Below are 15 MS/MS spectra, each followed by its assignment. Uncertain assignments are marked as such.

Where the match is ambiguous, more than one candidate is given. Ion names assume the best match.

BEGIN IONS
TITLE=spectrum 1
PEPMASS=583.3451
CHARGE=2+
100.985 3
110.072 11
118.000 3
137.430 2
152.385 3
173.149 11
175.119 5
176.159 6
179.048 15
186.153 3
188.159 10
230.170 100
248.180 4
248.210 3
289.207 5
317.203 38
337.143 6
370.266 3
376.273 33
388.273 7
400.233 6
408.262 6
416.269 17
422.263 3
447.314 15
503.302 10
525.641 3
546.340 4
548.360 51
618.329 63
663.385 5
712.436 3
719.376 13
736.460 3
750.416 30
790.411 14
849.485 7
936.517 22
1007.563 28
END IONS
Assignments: 376.27 y1 +K[+229.1629]; 447.31 y2 +A; 548.36 y3 +T; 663.39 y4 +D; 750.42 y5 +S; 849.49 y6 +V; 317.20 b1 +[+229.1629]-S; 416.27 b2 +V; 503.30 b3 +S; 618.33 b4 +D; 719.38 b5 +T; 790.41 b6 +A; 289.21 a1; 388.27 a2; 230.17 intact tag
First choice: [+229.1629]-SVSDTAK[+229.1629]
Confidence: very high, 99%
Formula: C44[13C]8H90N10[15N]2O17
Precursor mass error: +0.0 ppm
Matched intensity: 71%
Bond coverage: 6 of 6
Protein match: Ribosomal protein S6 kinase alpha-3 (RPS6KA3, P51812)

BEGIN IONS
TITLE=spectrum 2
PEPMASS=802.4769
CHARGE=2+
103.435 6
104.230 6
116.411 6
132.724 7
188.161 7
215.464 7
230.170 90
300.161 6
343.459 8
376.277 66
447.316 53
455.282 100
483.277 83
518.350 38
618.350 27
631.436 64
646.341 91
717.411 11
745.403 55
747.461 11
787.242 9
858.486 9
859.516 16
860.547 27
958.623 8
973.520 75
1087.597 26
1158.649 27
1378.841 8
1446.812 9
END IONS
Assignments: 376.28 y1 +K[+229.1629]; 447.32 y2 +A; 518.35 y3 +A; 631.44 y4 +L; 958.62 y7 +VLD; 483.28 b3 +[+229.1629]-D[-18.0106]GV; 646.34 b4 +Y; 745.40 b5 +V; 858.49 b6 +L; 973.52 b7 +D; 455.28 a3; 618.35 a4; 717.41 a5; 230.17 intact tag
First choice: [+229.1629]-D[-18.0106]GVYVLDLAAK[+229.1629]
Confidence: high, 85%
Formula: C69[13C]8H124N14[15N]2O20
Precursor mass error: +0.3 ppm
Matched intensity: 80%
Bond coverage: 8 of 10
Protein match: ATP-citrate synthase (ACLY, P53396)

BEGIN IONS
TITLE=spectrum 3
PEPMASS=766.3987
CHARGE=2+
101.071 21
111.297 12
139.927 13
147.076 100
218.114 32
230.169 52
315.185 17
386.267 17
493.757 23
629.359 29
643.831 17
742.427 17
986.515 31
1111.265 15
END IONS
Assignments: 147.08 y1 +Q; 218.11 y2 +A; 386.27 b1 +[+229.1629]-R; 629.36 b3 +QD; 742.43 b4 +L; 986.52 b6 +ED; 493.76 b6²⁺; 101.07 immonium Q; 230.17 intact tag
First choice: [+229.1629]-RQDLEDSLQAQ
Confidence: very high, 99%
Formula: C60[13C]4H107N18[15N]O24
Precursor mass error: -0.8 ppm
Matched intensity: 81%
Bond coverage: 6 of 10
Protein match: Spectrin alpha chain, non-erythrocytic 1 (SPTAN1, Q13813)

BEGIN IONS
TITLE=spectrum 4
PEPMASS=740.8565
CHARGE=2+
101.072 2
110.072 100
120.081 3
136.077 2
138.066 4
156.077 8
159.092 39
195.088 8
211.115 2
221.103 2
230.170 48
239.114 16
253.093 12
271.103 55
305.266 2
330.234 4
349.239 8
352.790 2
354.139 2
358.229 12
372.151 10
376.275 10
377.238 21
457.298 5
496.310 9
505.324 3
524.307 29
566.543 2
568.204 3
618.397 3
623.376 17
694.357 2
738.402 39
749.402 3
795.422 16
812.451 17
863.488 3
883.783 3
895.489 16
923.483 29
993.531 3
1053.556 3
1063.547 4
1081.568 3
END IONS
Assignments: 271.10 y2 +HD; 372.15 y3 +T; 377.24 b1 +[+229.1629]-F; 524.31 b2 +F; 623.38 b3 +V; 738.40 b4 +D; 795.42 b5 +G; 923.48 b6 +Q; 253.09 y2-H2O; 354.14 y3-H2O; 349.24 a1; 496.31 a2; 895.49 a6; 221.10 internal TH-H2O; 239.11 internal TH; 101.07 immonium Q; 110.07 immonium H; 120.08 immonium F; 159.09 immonium W; 230.17 intact tag
First choice: [+229.1629]-FFVDGQWTHD
Confidence: very high, 99%
Formula: C67[13C]4H94N15[15N]O19
Precursor mass error: -0.1 ppm
Matched intensity: 81%
Bond coverage: 8 of 9
Protein match: 5'-AMP-activated protein kinase subunit beta-1 (PRKAB1, Q9Y478)

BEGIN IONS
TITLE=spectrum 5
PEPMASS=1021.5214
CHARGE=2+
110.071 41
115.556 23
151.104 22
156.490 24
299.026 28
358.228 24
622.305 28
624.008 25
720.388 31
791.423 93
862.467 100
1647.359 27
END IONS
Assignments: 358.23 b1 +[+229.1629]-Q; 720.39 b4 +YQA; 791.42 b5 +A; 862.47 b6 +A; 110.07 immonium H
First choice: [+229.1629]-QYQAAAHQDIPAMQQL
Confidence: high, 85%
Formula: C86[13C]4H141N24[15N]O27S
Precursor mass error: +1.4 ppm
Matched intensity: 62%
Bond coverage: 4 of 15
Protein match: Acyl-CoA dehydrogenase family member 11 (ACAD11, Q709F0)

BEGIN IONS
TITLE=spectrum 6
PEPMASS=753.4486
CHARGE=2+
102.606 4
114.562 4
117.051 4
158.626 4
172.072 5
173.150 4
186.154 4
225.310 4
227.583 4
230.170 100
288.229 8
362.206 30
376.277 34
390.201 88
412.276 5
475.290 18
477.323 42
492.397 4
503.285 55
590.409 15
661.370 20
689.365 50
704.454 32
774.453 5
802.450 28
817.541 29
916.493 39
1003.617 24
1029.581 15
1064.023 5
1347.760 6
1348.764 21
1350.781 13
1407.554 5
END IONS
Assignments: 376.28 y1 +K[+229.1629]; 477.32 y2 +T; 590.41 y3 +I; 704.45 y4 +N; 817.54 y5 +L; 1003.62 y6 +W; 390.20 b1 +[+229.1629]-C[+57.0215]; 503.29 b2 +L; 689.37 b3 +W; 802.45 b4 +L; 916.49 b5 +N; 1029.58 b6 +I; 362.21 a1; 475.29 a2; 661.37 a3; 774.45 a4; 230.17 intact tag
First choice: [+229.1629]-C[+57.0215]LWLNITK[+229.1629]
Confidence: very high, 99%
Formula: C64[13C]8H118N14[15N]2O16S
Precursor mass error: -1.0 ppm
Matched intensity: 86%
Bond coverage: 7 of 7
Protein match: Mitogen-activated protein kinase kinase kinase 4 (MAP3K4, Q9Y6R4)

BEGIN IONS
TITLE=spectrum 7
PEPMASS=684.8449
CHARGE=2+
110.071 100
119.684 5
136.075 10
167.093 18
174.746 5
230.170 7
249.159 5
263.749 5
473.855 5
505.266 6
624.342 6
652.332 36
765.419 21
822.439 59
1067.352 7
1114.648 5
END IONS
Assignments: 505.27 b3 +[+229.1629]-SMG; 652.33 b4 +F; 765.42 b5 +I; 822.44 b6 +G; 624.34 a4; 110.07 immonium H; 136.08 immonium Y; 230.17 intact tag
First choice: [+229.1629]-SMGFIGHYLD
Confidence: moderate, 70%

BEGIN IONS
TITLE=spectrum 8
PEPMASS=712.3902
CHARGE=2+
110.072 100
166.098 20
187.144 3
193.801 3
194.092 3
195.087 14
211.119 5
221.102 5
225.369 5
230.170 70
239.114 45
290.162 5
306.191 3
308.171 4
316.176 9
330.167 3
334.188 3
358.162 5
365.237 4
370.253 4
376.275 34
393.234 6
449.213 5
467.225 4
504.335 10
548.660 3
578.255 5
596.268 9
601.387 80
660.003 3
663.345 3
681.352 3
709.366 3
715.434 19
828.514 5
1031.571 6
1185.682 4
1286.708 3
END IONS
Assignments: 376.28 y1 +K[+229.1629]; 504.34 y2 +Q; 601.39 y3 +P; 715.43 y4 +N; 828.51 y5 +L; 1185.68 y8 +LDE; 1286.71 y9 +T; 239.11 b2 +HT; 467.23 b4 +LD; 596.27 b5 +E; 221.10 b2-H2O; 334.19 b3-H2O; 449.21 b4-H2O; 578.26 b5-H2O; 211.12 a2; 330.17 internal TLD; 358.16 internal LDE; 110.07 immonium H; 230.17 intact tag
First choice: HTLDELNPQK[+229.1629]
Confidence: very high, 99%
Formula: C59[13C]4H103N16[15N]O20
Precursor mass error: -0.8 ppm
Matched intensity: 80%
Bond coverage: 8 of 9
Protein match: 5'-AMP-activated protein kinase catalytic subunit alpha-1 (PRKAA1, Q13131)

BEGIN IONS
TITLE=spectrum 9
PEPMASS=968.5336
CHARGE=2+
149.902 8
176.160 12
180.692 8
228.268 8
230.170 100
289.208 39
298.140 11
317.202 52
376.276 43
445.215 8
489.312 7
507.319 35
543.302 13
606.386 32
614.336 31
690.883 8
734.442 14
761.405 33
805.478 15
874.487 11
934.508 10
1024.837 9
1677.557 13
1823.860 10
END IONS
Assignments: 376.28 y1 +K[+229.1629]; 507.32 y2 +M; 606.39 y3 +V; 734.44 y4 +Q; 805.48 y5 +A; 317.20 b1 +[+229.1629]-S; 543.30 b3 +PE; 614.34 b4 +A; 761.41 b5 +F; 874.49 b6 +L; 289.21 a1; 298.14 internal PEA; 230.17 intact tag
First choice: [+229.1629]-SPEAFLQEAQVMK[+229.1629]
Confidence: very high, 99%
Formula: C81[13C]8H144N18[15N]2O25S
Precursor mass error: -0.8 ppm
Matched intensity: 81%
Bond coverage: 10 of 12
Protein match: Proto-oncogene tyrosine-protein kinase Src (SRC, P12931)

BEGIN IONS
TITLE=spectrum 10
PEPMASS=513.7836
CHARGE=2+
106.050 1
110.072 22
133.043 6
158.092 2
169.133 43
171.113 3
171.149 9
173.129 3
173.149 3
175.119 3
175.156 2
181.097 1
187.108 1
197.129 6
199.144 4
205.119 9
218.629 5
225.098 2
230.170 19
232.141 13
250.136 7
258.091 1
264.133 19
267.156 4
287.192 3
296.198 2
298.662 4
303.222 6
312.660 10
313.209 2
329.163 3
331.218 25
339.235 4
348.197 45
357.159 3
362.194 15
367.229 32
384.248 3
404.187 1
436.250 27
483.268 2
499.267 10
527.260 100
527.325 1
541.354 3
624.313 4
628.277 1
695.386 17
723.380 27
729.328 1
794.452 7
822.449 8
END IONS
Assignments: 106.05 y1 +S; 205.12 y2 +V; 367.23 b1 +[+229.1629]-H; 527.26 b2 +C[+57.0215]; 624.31 b3 +P; 723.38 b4 +V; 362.19 b4²⁺; 822.45 b5 +V; 187.11 y2-H2O; 339.24 a1; 499.27 a2; 695.39 a4; 794.45 a5; 169.13 internal PV-CO; 171.15 internal VV-CO; 197.13 internal PV; 199.14 internal VV; 258.09 internal C[+57.0215]P; 296.20 internal PVV; 357.16 internal C[+57.0215]PV; 110.07 immonium H; 133.04 immonium C(cam); 230.17 intact tag
First choice: [+229.1629]-HC[+57.0215]PVVVS
Confidence: very high, 98%
Formula: C42[13C]4H76N11[15N]O12S
Precursor mass error: -0.4 ppm
Matched intensity: 63%
Bond coverage: 6 of 6
Protein match: Breakpoint cluster region protein (BCR, P11274)

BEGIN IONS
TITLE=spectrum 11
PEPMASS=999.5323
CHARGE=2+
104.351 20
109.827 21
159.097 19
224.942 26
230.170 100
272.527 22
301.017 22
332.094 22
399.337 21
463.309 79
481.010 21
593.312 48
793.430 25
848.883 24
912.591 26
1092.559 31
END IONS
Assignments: 463.31 y2 +SK[+229.1629]; 1092.56 y8; 593.31 b3 +[+229.1629]-FTD; 793.43 b5 +VT; 230.17 intact tag
First choice: [+229.1629]-FTDVTLSPWSGDSK[+229.1629]
Confidence: high, 90%
Formula: C85[13C]8H142N18[15N]2O28
Precursor mass error: -0.6 ppm
Matched intensity: 54%
Bond coverage: 4 of 13
Protein match: Protein Aster-A (GRAMD1A, Q96CP6)

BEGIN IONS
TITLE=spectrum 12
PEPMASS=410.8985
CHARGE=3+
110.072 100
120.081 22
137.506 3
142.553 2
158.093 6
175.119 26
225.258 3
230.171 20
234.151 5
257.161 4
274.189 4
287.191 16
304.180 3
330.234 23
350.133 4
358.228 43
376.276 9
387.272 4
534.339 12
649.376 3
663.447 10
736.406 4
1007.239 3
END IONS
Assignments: 175.12 y1 +R; 274.19 y2 +V; 387.27 y3 +I; 534.34 y4 +F; 649.38 y5 +D; 736.41 y6 +S; 287.19 b1 +[+229.1629]-G; 358.23 b2 +A; 158.09 y1-NH3; 257.16 y2-NH3; 330.23 a2; 350.13 internal SDF; 110.07 immonium H; 120.08 immonium F; 230.17 intact tag
First choice: [+229.1629]-GAHSDFIVR
Confidence: very high, 99%
Formula: C52[13C]4H88N15[15N]O15
Precursor mass error: +1.4 ppm
Matched intensity: 88%
Bond coverage: 8 of 8
Protein match: cGMP-dependent protein kinase 1 (PRKG1, Q13976)

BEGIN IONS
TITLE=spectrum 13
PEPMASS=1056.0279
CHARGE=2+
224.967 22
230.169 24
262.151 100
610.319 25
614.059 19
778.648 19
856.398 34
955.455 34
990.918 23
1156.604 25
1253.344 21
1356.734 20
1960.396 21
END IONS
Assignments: 262.15 y2 +SR; 1156.60 y10; 856.40 b5; 955.46 b6 +V; 610.32 a3; 230.17 intact tag
First choice: [+229.1629]-TC[+57.0215]FSMVPALQQELDSR
Confidence: low, 60%

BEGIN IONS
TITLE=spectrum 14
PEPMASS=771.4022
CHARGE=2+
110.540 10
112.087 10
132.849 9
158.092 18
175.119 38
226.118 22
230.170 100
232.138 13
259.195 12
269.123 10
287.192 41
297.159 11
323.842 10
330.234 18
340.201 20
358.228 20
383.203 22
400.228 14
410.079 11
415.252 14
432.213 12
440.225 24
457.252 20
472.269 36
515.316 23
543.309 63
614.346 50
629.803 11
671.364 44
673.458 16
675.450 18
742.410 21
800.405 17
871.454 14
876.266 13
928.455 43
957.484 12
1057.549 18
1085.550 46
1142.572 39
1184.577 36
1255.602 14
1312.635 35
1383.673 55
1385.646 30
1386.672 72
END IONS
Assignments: 175.12 y1 +R; 232.14 y2 +G; 400.23 y4 +PA; 457.25 y5 +G; 800.41 y10; 871.45 y11 +A; 928.46 y12 +G; 1184.58 y16; 1255.60 y17 +A; 287.19 b1 +[+229.1629]-G; 358.23 b2 +A; 415.25 b3 +G; 472.27 b4 +G; 543.31 b5 +A; 614.35 b6 +A; 671.36 b7 +G; 742.41 b8 +A; 957.48 b11 +GTG; 1085.55 b13 +GA; 1142.57 b14 +G; 158.09 y1-NH3; 383.20 y4-NH3; 440.23 y5-NH3; 259.20 a1; 330.23 a2; 515.32 a5; 226.12 internal AGP; 112.09 immonium R-NH3; 230.17 intact tag
First choice: [+229.1629]-GAGGAAGAGTGGAGPAGR
Confidence: very high, 99%
Formula: C59[13C]4H105N22[15N]O22
Precursor mass error: -0.7 ppm
Matched intensity: 70%
Bond coverage: 13 of 17
Protein match: Serine/threonine-protein kinase SIK3 (SIK3, Q9Y2K2)

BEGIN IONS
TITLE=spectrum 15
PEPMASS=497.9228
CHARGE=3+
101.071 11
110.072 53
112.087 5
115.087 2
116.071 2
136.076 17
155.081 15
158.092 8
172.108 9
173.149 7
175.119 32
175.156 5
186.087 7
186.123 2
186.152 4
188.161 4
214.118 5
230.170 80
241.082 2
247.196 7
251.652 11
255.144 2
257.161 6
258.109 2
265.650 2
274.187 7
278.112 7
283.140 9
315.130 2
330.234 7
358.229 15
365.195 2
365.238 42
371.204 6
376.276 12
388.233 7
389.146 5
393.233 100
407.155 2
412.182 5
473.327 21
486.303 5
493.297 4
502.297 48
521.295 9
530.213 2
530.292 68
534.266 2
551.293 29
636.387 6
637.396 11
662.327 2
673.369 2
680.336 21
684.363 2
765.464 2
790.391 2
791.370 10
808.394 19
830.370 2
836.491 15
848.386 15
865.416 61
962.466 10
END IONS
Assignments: 175.12 y1 +R; 274.19 y2 +V; 388.23 y3 +N; 551.29 y4 +Y; 680.34 y5 +E; 808.39 y6 +Q; 865.42 y7 +G; 962.47 y8 +P; 393.23 b1 +[+229.1629]-Y; 530.29 b2 +H; 265.65 b2²⁺; 684.36 b4 +PG; 158.09 y1-NH3; 257.16 y2-NH3; 371.20 y3-NH3; 534.27 y4-NH3; 662.33 y5-H2O; 790.39 y6-H2O; 791.37 y6-NH3; 848.39 y7-NH3; 365.24 a1; 502.30 a2; 155.08 internal PG; 186.09 internal GQ; 186.12 internal NV-CO; 214.12 internal NV; 258.11 internal QE; 278.11 internal YN; 283.14 internal PGQ; 315.13 internal GQE; 389.15 internal EYN-H2O; 407.16 internal EYN; 412.18 internal PGQE; 101.07 immonium Q; 110.07 immonium H; 112.09 immonium R-NH3; 136.08 immonium Y; 230.17 intact tag
First choice: [+229.1629]-YHPGQEYNVR
Confidence: very high, 99%
Formula: C64[13C]4H99N18[15N]O19
Precursor mass error: -0.2 ppm
Matched intensity: 81%
Bond coverage: 9 of 9

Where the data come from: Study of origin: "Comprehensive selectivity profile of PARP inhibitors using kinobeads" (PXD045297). Sample origin: Homo sapiens. Peptides were generated by digestion with trypsin.